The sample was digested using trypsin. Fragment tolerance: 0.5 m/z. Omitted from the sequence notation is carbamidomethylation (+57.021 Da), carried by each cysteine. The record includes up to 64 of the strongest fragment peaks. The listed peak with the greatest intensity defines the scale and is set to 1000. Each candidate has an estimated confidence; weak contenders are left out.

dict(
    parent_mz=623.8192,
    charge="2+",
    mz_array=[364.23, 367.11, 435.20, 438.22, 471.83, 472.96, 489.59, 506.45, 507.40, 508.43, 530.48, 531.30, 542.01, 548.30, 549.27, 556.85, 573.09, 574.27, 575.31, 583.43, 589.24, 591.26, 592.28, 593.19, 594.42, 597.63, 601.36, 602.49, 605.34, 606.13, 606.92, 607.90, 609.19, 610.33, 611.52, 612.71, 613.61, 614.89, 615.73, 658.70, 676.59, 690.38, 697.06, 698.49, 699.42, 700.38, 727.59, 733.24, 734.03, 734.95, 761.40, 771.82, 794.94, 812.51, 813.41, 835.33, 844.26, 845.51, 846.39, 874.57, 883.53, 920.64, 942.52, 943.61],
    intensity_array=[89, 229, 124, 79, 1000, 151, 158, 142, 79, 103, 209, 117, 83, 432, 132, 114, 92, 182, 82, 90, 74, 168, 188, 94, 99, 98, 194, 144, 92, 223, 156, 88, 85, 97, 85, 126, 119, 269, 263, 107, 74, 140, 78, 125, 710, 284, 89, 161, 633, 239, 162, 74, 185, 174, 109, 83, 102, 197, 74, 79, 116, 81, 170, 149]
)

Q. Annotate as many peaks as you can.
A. 699.42 (y6) | 812.51 (y7) | 883.53 (y8) | 364.23 (b3) | 435.20 (b4) | 548.30 (b5) | 601.36 (b6-H2O) | 614.89 (prec-H2O^2) | 549.27 (b5+i) | 700.38 (y6+i) | 813.41 (y7+i)

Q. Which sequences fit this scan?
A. AYEALAPQVER (prob. 0.99)

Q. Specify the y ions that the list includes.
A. y6, y7 and y8.

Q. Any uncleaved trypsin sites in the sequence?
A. Count: 0.

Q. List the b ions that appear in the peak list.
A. b3, b4 and b5.

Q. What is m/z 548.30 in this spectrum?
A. m/z: 548.30 | Ion: b5 | Description: the first 5 residues (AYEAL), charge 1+